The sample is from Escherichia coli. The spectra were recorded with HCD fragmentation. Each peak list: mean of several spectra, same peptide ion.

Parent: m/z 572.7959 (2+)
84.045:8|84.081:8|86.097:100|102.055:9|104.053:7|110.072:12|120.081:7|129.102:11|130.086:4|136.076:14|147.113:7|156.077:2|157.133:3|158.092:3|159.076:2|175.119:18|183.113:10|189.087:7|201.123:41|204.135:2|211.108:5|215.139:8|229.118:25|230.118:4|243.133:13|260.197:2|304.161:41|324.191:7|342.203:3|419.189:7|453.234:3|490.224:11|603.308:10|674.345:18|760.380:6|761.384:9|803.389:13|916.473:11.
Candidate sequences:
- EVLEALAN(+0.98)ER (confidence 99%)
Mods: deamidation on N8; Explained intensity: 76%; Bond coverage: 8 of 9; From protein: Shikimate kinase 1 (aroK, P0A6D7); Protein positions: 131-140; Taxon: Escherichia coli
Peak annotations:
ion	m/z
immonium E-H2O	84.045
immonium L/I	86.097
a1	102.055
y1-NH3	158.092
y1	175.119
a2	201.123
b2-H2O	211.108
int(LE-CO)	215.139
b2	229.118
b2 isotope	230.118
int(LE)	243.133
y2	304.161
b3-H2O	324.191
b3	342.203
y3	419.189
b4-H2O	453.234
y4	490.224
y5	603.308
y6	674.345
y7	803.389
y8	916.473